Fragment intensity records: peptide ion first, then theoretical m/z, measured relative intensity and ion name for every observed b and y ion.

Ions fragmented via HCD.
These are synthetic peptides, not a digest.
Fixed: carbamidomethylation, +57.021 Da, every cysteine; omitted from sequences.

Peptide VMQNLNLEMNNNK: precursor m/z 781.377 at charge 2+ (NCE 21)
147.113	40	y1
231.116	170	b2
261.156	100	y2
359.175	260	b3
375.199	120	y3
473.218	140	b4
489.242	280	y4
586.302	330	b5
620.282	360	y5
666.322	999	y11^2
700.345	140	b6
731.842	290	y12^2
749.325	519	y6
813.429	190	b7
862.409	320	y7
942.471	120	b8
976.452	829	y8
1073.512	90	b9
1089.536	260	y9
1187.555	40	b10
1203.579	509	y10
1301.598	40	b11
1331.637	260	y11
1415.641	40	b12

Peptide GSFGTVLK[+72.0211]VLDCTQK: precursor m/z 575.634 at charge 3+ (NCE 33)
145.061	457	b2
147.113	999	y1
275.171	54	y2
292.129	204	b3
349.151	85	b4
532.276	251	y8^2
675.342	203	b12^2
789.895	300	b14^2
1063.545	263	y8

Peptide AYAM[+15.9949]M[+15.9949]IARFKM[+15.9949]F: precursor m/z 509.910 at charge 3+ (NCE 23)
166.086	20	y1
235.108	140	b2
306.145	20	b3
313.122	20	y2
538.275	30	y8^2
611.793	110	y9^2
647.311	999	y10^2
728.843	90	y11^2

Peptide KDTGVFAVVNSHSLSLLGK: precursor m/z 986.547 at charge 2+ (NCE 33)
147.113	588	y1
204.134	503	y2
244.129	216	b2
317.218	760	y3
430.302	324	y4
517.334	999	y5
630.419	328	y6